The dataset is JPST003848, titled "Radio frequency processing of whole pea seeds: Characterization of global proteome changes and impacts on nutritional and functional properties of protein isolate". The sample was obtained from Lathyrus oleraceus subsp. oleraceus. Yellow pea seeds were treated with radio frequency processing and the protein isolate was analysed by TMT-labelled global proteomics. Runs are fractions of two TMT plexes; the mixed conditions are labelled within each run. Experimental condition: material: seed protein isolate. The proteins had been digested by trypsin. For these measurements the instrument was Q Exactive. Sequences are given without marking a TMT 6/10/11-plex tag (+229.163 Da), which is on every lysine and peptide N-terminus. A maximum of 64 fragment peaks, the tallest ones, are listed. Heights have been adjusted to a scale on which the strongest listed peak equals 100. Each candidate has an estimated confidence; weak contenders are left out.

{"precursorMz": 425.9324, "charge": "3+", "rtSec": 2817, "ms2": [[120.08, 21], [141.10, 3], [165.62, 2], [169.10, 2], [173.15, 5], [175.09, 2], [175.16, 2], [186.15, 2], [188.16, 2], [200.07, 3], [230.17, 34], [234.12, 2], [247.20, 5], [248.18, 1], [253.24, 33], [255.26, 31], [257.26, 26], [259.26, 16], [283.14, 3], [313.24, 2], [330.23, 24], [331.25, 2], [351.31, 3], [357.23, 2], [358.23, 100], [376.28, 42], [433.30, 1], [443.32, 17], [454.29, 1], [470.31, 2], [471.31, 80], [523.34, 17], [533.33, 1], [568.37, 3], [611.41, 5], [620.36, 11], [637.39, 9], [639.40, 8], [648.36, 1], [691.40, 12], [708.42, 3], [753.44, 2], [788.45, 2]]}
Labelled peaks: y1 +K 376.28, y2 +F 523.34, y3 +N 637.39, y4 +A 708.42, b1 +Q 358.23, b2 +L 471.31, b3 +P 568.37, b4 +A 639.40, b5 +N 753.44, y3-NH3 620.36, y4-NH3 691.40, y5-NH3 788.45, b2-NH3 454.29, a1 330.23, a2 443.32, a4 611.41, int(PA-CO) 141.10, int(PA) 169.10, int(PAN) 283.14, immonium F 120.08, tag ion 230.17
Candidates:
- QLPANFK (confident)
Mods: only the fixed ones
Calculated monoisotopic mass: 1274.7753 Da
Explained intensity: 73%
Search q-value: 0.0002
Neutral mass: 1274.775 Da
Order not fixed by the main ion series: none